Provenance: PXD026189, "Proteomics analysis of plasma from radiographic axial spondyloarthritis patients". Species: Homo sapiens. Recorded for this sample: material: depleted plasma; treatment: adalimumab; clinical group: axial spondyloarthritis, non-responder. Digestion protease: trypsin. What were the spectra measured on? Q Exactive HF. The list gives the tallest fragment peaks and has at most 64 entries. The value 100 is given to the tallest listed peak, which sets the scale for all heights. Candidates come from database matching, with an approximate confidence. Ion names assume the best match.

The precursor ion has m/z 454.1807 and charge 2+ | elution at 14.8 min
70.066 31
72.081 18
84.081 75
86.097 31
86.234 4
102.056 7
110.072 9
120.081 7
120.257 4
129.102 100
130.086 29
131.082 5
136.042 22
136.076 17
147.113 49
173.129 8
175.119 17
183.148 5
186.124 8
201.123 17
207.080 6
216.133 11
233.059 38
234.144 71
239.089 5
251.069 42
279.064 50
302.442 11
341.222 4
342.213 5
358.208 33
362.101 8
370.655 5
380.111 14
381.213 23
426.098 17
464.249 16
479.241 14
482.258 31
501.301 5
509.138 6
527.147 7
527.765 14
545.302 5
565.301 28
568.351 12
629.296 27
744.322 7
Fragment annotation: y1-H2O = 129.102, K-NH3 immonium = 84.081, y2 = 234.144, b2 = 279.064, y1 = 147.113, a2 = 251.069, y4 = 482.258, y1-NH3 = 130.086, y5-CH4SO = 565.301, y5 = 629.296, y3 = 381.213, a1 = 136.042, b3 = 426.098, y4-H2O = 464.249, y2-H2O = 216.133, b3-CH4SO = 362.101, y6 = 744.322, b4 = 527.147, F immonium = 120.081, b4-H2O = 509.138
Candidate sequences: {"M[Dioxidation]DM[Oxidation]TFSK": "90%"}
Mods: dioxidation on M1 and oxidation on M3; Formula: C36H58N8O15S2; Calculated mass: 906.3463 Da; Explained intensity: 64%; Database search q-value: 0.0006; From protein: Apolipoprotein B-100 (APOB, P04114); Position in protein: 1587-1593